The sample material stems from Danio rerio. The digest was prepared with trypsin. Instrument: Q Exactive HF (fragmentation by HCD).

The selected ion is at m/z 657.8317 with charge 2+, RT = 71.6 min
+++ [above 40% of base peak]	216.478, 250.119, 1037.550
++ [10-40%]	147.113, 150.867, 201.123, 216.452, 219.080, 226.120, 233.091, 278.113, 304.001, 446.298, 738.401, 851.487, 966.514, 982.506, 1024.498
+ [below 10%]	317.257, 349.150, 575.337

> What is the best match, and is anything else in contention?
NYADLYELSVK
Conf.: 99%

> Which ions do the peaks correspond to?
* 147.113 = y1
* 446.298 = y4
* 575.337 = y5
* 738.401 = y6
* 851.487 = y7
* 966.514 = y8
* 1037.550 = y9
* 278.113 = b2
* 349.150 = b3
* 250.119 = a2
* 201.123 = int. LS